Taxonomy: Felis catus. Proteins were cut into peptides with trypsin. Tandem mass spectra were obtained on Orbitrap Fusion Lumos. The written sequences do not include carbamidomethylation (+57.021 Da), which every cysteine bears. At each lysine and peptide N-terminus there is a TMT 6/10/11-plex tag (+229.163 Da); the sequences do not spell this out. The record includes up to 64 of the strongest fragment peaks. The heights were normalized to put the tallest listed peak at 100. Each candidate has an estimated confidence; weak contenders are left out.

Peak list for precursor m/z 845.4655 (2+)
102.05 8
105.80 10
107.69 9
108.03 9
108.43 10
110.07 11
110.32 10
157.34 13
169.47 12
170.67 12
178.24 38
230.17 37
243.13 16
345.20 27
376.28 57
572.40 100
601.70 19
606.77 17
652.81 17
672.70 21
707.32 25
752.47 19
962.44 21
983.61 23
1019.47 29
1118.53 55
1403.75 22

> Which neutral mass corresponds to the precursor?
1688.916 Da, the result of (m/z minus 1.00728) times 2.

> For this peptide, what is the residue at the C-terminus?
That is lysine (K).

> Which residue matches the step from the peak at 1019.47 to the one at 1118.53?
The difference is 99.06, which corresponds to valine (V), residue mass 99.07.

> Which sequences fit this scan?
DMSGSPASGVPVK
Probability: 99%

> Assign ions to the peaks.
376.28 y1 | 572.40 y3 | 983.61 y8 | 345.20 b1 | 707.32 b5 | 962.44 b8 | 1019.47 b9 | 1118.53 b10 | 230.17 intact tag

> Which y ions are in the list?
y1, y3 and y8.

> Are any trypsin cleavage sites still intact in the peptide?
None were missed.